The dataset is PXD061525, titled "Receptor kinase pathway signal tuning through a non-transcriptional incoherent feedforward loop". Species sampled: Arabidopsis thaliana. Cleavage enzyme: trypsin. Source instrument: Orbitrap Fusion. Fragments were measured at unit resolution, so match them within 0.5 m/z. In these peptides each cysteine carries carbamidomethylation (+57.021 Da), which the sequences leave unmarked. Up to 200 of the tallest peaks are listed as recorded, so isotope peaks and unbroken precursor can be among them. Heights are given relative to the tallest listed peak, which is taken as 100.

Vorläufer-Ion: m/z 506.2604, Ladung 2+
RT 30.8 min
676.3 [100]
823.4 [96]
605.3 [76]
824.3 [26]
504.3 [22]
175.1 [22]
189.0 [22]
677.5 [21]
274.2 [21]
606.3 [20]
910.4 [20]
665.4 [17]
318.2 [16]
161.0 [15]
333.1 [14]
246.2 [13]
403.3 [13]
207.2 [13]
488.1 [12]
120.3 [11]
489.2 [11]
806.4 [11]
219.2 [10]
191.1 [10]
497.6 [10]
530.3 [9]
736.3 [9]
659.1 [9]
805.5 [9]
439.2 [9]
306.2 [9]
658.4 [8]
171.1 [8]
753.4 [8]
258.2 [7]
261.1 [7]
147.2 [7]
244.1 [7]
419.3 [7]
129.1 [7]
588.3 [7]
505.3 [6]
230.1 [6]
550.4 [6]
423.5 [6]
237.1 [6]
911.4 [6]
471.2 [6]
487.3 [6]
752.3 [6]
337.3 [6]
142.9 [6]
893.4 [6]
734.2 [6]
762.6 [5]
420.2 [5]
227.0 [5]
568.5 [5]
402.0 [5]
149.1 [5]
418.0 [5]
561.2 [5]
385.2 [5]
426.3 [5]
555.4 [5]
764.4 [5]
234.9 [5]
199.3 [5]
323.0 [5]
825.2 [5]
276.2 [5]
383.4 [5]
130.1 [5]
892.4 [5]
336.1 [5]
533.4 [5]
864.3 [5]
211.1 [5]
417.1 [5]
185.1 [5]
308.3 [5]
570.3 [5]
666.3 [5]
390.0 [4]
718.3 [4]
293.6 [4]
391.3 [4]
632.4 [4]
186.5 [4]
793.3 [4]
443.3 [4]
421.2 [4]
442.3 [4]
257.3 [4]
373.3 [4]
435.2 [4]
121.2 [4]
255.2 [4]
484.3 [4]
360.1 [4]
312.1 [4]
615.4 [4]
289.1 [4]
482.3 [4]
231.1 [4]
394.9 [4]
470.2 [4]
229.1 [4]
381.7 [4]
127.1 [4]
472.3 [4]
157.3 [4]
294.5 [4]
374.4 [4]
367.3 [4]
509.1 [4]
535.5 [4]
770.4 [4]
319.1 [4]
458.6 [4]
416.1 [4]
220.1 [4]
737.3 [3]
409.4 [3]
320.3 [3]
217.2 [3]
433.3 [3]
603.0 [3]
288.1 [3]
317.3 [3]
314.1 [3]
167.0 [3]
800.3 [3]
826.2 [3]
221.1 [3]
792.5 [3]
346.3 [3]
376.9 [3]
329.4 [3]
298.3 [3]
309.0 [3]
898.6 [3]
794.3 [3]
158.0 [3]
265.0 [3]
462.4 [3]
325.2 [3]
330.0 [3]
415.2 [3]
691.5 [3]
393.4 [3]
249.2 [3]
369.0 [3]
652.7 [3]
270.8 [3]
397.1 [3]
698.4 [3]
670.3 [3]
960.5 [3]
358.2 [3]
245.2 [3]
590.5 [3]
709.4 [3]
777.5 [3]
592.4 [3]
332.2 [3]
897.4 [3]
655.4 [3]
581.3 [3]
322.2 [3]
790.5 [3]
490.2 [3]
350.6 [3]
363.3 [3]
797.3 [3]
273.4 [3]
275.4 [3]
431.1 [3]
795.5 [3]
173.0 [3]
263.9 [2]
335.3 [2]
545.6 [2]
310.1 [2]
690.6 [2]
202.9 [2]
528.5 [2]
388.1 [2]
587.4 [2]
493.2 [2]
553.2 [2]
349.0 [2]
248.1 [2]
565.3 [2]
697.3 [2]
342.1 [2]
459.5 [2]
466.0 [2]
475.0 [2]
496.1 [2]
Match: TSFATTEVR
How sure: 99%
Lower-ranked matches: none found
Modifications: none | Chemical formula: C43H70N12O16 | Theoretical neutral mass: 1010.5033 Da | Error: +2.9 ppm | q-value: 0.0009 | Precursor neutral mass: 1010.506 Da | Order taken from the database: none
Identified fragments: 175.1: y1 +R; 274.2: y2 +V; 403.3: y3 +E; 605.3: y5 +TT; 676.3: y6 +A; 823.4: y7 +F; 910.4: y8 +S; 189.0: b2 +TS; 336.1: b3 +F; 658.4: y6-H2O; 806.4: y7-NH3; 171.1: b2-H2O; 318.2: b3-H2O; 161.0: a2; 606.3: y5 isotope; 677.5: y6 isotope; 824.3: y7 isotope; 911.4: y8 isotope